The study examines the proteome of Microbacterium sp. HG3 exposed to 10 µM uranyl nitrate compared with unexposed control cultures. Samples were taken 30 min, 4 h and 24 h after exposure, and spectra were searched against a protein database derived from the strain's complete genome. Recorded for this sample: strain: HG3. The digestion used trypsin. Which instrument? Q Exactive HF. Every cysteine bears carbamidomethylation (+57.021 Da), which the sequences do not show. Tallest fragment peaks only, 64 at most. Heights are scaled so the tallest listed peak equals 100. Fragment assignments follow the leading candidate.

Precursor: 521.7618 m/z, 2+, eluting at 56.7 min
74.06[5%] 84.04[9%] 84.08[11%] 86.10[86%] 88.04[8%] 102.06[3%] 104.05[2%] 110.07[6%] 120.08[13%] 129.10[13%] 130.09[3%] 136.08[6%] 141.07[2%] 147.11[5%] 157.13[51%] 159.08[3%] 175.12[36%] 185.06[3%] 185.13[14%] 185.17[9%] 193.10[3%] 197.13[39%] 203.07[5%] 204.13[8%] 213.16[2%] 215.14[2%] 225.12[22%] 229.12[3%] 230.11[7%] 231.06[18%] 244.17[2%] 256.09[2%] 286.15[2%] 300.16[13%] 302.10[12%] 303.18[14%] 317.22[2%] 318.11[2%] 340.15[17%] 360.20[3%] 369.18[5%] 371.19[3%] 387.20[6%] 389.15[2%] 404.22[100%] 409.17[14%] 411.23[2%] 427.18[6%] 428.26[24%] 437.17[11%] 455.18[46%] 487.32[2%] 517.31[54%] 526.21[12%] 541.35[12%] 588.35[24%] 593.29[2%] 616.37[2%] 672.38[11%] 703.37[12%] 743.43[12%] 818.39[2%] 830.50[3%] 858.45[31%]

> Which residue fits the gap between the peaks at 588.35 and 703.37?
It works out to 115.02, which fits aspartate (D) (residue mass 115.03).

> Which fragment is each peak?
m/z 175.12: y(1)
m/z 303.18: y(2)
m/z 404.22: y(3)
m/z 517.31: y(4)
m/z 588.35: y(5)
m/z 703.37: y(6)
m/z 225.12: b(2)
m/z 340.15: b(3)
m/z 455.18: b(4)
m/z 526.21: b(5)
m/z 286.15: y(2)-NH3
m/z 387.20: y(3)-NH3
m/z 437.17: b(4)-H2O
m/z 84.04: a(1)
m/z 197.13: a(2)
m/z 427.18: a(4)
m/z 203.07: internal DD-CO
m/z 215.14: internal IT
m/z 229.12: internal LD
m/z 230.11: internal TQ
m/z 231.06: internal DD
m/z 302.10: internal DDA
m/z 74.06: imm. T
m/z 86.10: imm. L/I
m/z 88.04: imm. D

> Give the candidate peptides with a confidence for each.
(-17.03)-QLDDAITQR
Confidence: 99%
Probable co-eluting peptide: AIDAMIPVGR, charge 2, m/z 521.79; its peaks: b(2) 185.13, b(3) 300.16, b(4) 371.19, y(4) 428.26, y(5) 541.35, y(6) 672.38, y(8) 858.45